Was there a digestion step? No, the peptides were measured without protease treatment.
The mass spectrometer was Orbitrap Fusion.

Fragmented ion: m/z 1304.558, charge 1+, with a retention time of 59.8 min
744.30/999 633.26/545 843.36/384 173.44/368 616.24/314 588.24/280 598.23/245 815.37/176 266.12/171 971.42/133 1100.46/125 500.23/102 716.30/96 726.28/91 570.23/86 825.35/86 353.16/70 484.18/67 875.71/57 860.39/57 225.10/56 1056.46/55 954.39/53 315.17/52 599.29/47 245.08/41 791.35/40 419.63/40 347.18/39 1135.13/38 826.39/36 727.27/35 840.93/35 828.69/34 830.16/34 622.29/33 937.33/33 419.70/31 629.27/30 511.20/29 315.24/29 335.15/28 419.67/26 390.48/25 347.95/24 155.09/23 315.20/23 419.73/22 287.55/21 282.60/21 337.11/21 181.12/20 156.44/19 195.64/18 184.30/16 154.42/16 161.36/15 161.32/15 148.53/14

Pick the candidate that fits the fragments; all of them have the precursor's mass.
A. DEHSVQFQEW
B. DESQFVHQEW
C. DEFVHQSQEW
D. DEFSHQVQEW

D, sequence DEFSHQVQEW. Matches among the b and y ions: 4 for A, 4 for B, 4 for C and 7 for D.

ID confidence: 99%
Interpreted peaks:
ion	m/z
internal SH	225.10
b2	245.08
internal HQ	266.12
internal SHQ-H2O	335.15
internal SHQ	353.16
internal FSHQ	500.23
a5	588.24
b5-H2O	598.23
b5	616.24
a6	716.30
b6-H2O	726.28
b6-NH3	727.27
b6	744.30
a7	815.37
b7-H2O	825.35
y6	826.39
b7	843.36
b8-NH3	954.39
b8	971.42
b9	1100.46